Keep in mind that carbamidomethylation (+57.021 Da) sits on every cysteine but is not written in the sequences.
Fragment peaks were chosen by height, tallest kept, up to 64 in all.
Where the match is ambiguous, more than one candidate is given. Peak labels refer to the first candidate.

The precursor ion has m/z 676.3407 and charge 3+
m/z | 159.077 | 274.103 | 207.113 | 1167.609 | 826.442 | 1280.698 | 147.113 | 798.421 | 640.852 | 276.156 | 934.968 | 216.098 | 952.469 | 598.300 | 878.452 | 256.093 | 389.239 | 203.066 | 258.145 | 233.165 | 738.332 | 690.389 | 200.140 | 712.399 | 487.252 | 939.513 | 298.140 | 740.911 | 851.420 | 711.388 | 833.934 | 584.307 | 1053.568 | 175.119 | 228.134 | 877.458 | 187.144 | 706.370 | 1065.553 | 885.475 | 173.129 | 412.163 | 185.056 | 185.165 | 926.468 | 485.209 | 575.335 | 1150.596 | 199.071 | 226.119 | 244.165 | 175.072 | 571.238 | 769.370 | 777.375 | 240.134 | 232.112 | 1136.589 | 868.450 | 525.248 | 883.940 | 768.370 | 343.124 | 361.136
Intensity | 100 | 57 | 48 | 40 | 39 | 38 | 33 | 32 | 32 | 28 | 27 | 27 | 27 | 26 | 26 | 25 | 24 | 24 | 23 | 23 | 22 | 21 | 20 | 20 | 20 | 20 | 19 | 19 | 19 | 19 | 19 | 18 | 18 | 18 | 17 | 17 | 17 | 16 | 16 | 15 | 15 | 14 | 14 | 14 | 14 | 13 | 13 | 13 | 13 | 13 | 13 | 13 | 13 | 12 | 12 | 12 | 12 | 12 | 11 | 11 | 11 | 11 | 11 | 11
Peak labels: 159.077 b2, 274.103 b3, 1167.609 y10, 826.442 y7, 1280.698 y11, 147.113 y1, 798.421 y14 2+, 640.852 y11 2+, 276.156 y2, 934.968 y17 2+, 256.093 b3-H2O, 389.239 y3, 203.066 int(DS), 258.145 y2-H2O, 690.389 y12 2+, 200.140 int(LN-CO), 712.399 y6, 740.911 y13 2+, 833.934 y15 2+, 584.307 y10 2+, 1053.568 y9, 228.134 int(LN), 877.458 y16 2+, 185.056 int(DS-H2O), 575.335 y5, 1150.596 y10-NH3, 175.072 int(DS-CO), 868.450 y16-H2O 2+, 343.124 b4-H2O, 361.136 b4
Suggested sequence: SADSADTVLNNINHSVIEK
Assignment confidence: very strong
Modifications: none
Molecular formula: C84H139N25O33
Calculated monoisotopic mass: 2025.9967 Da
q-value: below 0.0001
Protein: Mini-chromosome maintenance complex-binding protein (NEMVEDRAFT_v1g160748, A7RN02)
Neutral mass: 2026.000 Da
Order not shown by the fragments: S1-A2, N11-I12, S15-V16

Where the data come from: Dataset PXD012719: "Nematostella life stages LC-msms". The sample material stems from Nematostella vectensis. Proteins were proteolysed with trypsin. Instrument: Q Exactive, HCD.